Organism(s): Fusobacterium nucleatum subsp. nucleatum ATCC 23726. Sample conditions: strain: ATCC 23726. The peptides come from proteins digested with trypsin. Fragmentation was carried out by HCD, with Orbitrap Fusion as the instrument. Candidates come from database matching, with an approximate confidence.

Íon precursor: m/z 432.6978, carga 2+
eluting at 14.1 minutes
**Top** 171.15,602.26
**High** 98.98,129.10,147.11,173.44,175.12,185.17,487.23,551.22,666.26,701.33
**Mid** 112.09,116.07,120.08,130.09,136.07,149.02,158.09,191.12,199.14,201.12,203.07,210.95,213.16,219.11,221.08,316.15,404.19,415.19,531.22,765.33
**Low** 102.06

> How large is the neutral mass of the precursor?
Subtract 1.00728 from the m/z and multiply the result by 2: 863.381 Da.

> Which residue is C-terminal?
Arginine (R).

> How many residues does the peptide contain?
Peptide length = 7 residues.

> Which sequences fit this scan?
VVDM(ox)NDR (prob. 99%)

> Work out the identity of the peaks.
  112.09 imm(R-NH3)
  158.09 y1-NH3
  171.15 a2
  175.12 y1
  199.14 b2
  404.19 y3
  487.23 y4-CH4SO
  551.22 y4
  602.26 y5-CH4SO
  666.26 y5
  765.33 y6

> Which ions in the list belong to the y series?
y1, y3, y4, y5 and y6.

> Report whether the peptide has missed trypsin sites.
Zero.